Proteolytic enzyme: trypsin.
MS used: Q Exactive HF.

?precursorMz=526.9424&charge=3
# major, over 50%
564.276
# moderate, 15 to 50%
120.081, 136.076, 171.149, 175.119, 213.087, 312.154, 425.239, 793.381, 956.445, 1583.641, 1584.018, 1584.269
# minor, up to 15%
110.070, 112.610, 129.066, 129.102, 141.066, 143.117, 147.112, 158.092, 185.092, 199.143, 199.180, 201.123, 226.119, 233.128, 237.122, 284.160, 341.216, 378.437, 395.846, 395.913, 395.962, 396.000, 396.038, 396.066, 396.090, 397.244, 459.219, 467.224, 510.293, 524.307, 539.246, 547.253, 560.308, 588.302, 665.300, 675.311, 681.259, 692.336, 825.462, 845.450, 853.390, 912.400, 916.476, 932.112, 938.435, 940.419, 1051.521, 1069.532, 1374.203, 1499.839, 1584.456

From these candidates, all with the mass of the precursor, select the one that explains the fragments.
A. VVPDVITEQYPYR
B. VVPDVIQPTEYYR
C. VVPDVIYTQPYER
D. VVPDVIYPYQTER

C: VVPDVIYTQPYER. b and y ions matched: 5 for A, 5 for B, 9 for C and 6 for D.

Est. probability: 99%
Marked peaks: 564.28: y4, 312.15: int. VPD, 213.09: int. PD, 171.15: a2, 136.08: imm(Y), 956.45: y7, 175.12: y1, 793.38: y6, 425.24: int. PDVI, 1069.53: y8, 199.14: b2, 675.31: y5-NH3, 692.34: y5, 467.22: y3, 547.25: y4-NH3, 938.44: y7-H2O, 1051.52: y8-H2O, 185.09: int. PD-CO, 158.09: y1-NH3, 588.30: int. PDVIY, 226.12: int. QP, 510.29: b5